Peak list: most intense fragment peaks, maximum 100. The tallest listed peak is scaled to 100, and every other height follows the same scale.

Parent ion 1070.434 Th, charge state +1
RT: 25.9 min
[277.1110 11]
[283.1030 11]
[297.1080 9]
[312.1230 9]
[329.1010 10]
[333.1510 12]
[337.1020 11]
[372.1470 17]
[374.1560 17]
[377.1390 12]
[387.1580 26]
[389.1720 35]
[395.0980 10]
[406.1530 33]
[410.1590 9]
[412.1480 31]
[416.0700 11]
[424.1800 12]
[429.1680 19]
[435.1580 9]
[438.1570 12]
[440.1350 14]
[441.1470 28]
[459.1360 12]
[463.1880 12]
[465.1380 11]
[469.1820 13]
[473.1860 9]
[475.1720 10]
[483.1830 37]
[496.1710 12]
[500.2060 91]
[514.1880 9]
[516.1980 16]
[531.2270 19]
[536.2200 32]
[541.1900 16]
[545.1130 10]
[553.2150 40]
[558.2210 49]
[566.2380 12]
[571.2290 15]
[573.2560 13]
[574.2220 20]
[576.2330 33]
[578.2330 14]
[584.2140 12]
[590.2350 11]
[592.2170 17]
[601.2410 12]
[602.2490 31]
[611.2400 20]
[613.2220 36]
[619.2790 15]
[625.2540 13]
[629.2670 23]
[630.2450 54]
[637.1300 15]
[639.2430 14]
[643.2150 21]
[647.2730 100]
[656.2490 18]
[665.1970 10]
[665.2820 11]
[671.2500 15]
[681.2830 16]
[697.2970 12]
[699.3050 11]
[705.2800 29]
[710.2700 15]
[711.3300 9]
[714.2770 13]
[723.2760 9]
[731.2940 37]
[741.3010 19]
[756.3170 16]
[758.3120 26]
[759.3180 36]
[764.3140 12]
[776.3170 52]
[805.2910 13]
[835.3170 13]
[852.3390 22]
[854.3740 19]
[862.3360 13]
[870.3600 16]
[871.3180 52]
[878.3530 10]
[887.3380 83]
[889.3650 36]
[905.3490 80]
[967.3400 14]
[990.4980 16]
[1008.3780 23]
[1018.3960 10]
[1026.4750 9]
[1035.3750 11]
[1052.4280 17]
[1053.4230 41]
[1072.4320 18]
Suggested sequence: AENGQFEEF
Estimated probability: 0.99
Elemental formula: C47H63N11O18 | Matched intensity: 39% | Bonds covered: 7 of 8 | Source protein: Heterogeneous nuclear ribonucleoprotein U-like protein 2 (HNRNPUL2, Q1KMD3) | Protein positions: 343-351 | Organism: Homo sapiens
Ion assignments: 333.1510 is internal GQF, 372.1470 is b4, 406.1530 is y3-H2O, 424.1800 is y3, 429.1680 is internal ENGQ, 483.1830 is b5-NH3, 500.2060 is b5, 553.2150 is y4-H2O, 571.2290 is y4, 619.2790 is a6, 629.2670 is b6-H2O, 630.2450 is b6-NH3, 647.2730 is b6, 681.2830 is y5-H2O, 699.3050 is y5, 756.3170 is y6, 758.3120 is b7-H2O, 776.3170 is b7, 852.3390 is y7-H2O, 870.3600 is y7, 887.3380 is b8-H2O, 905.3490 is b8, 1052.4280 is parent-H2O, 1053.4230 is parent-NH3

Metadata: The sample derives from Homo sapiens. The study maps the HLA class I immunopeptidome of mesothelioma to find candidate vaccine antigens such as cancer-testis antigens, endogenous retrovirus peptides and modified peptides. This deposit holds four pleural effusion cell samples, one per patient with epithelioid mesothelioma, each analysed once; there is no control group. Sample details: material: pleural effusion cells; clinical group: epithelioid malignant pleural mesothelioma; extract: HLA class I peptides (W6/32 immunoprecipitation). Was there a digestion step? No, the peptides were measured without protease treatment. The instrument used was Bruker Daltonics timsTOF series.